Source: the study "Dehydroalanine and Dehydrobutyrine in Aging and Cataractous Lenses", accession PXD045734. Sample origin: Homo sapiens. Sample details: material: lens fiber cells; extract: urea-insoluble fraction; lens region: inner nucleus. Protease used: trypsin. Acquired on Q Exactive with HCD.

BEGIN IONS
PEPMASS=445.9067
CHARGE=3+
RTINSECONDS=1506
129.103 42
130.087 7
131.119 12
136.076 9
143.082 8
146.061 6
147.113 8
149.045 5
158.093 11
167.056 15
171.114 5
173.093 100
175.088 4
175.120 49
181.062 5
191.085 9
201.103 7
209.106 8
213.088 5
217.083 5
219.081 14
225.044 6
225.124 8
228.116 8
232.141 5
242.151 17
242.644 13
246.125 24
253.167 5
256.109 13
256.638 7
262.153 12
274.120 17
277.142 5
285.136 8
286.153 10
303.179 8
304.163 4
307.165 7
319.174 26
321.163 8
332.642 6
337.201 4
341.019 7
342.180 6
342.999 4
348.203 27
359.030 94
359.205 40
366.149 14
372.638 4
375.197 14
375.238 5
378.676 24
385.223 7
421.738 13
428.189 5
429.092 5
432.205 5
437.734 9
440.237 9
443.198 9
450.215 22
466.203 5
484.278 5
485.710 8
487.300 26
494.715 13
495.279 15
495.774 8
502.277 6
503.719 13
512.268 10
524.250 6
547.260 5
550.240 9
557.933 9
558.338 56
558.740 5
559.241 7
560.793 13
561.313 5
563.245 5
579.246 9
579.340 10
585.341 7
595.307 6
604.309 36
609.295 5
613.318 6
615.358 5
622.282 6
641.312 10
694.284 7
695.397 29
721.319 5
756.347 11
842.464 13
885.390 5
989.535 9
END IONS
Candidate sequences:
#1 KSMFFHAKPSR, 99%
Mods: none; Mass error: +4.9 ppm; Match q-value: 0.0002; From protein: Thiamine transporter 2 (SLC19A3, Q9BZV2); Residues: 195-205; Order not fixed by the main ion series: none
Fragment matches: 558.338 [y_5] | 175.120 [y_1] | 359.205 [y_3] | 604.309 [y_10(2+)] | 695.397 [y_6] | 348.203 [y_6(2+)] | 487.300 [y_4] | 366.149 [int(SMF)] | 560.793 [y_9(2+)] | 842.464 [y_7] | 421.738 [y_7(2+)] | 262.153 [y_2] | 158.093 [y_1-NH3] | 641.312 [b_5] | 440.237 [prec-NH3(3+)] | 989.535 [y_8] | 321.163 [b_5(2+)] | 613.318 [a_5] | 595.307 [y_10-H2O(2+)] | 342.180 [y_3-NH3] | 432.205 [int(FFH)] | 563.245 [int(MFFH)] | 337.201 [int(HAK)]